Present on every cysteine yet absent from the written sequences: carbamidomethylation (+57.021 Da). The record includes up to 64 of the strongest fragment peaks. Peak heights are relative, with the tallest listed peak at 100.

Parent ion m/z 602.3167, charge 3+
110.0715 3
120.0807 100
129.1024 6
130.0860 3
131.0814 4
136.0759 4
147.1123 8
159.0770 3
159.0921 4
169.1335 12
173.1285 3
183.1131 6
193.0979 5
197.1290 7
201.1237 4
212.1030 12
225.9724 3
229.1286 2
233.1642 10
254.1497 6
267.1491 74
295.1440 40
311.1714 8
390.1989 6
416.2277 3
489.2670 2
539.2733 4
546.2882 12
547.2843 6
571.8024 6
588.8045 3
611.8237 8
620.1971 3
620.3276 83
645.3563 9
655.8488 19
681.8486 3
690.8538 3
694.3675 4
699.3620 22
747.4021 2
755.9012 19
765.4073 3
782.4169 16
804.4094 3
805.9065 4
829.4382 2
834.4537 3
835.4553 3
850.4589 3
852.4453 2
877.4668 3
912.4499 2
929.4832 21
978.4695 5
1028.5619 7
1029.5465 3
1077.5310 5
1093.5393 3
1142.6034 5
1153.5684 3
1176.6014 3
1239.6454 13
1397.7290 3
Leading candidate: FFISAPNVFHVGVNEK
Probability correct: 99%
Mass error: -1.4 ppm; Share of listed intensity explained: 80%; Cleavages seen: 15 of 15; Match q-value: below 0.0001; Neutral mass: 1803.928 Da; Stretches of unproven order: none
Annotated peaks: immonium H (110.0715), immonium F (120.0807), y1-H2O (129.1024), y1-NH3 (130.0860), int. SA-CO (131.0814), y1 (147.1123), int. SA (159.0770), int. IS-CO (173.1285), int. IS-H2O (183.1131), int. IS (201.1237), int. PN (212.1030), a2 (267.1491), b2 (295.1440), int. PNV (311.1714), y3 (390.1989), y4 (489.2670), y5 (546.2882), y10^2+ (571.8024), y11^2+ (620.3276), y6 (645.3563), y12^2+ (655.8488), y13-NH3^2+ (690.8538), int. PNVFHV (694.3675), y13^2+ (699.3620), y14^2+ (755.9012), b14^2+ (765.4073), y7 (782.4169), y15^2+ (829.4382), y8-NH3 (912.4499), y8 (929.4832), y9 (1028.5619), y10 (1142.6034), y11 (1239.6454), y13 (1397.7290)

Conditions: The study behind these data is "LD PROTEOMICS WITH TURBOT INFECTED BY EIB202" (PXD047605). The sample originates from Scophthalmus maximus. Proteins were proteolysed with trypsin. These are HCD spectra acquired on Q Exactive HF.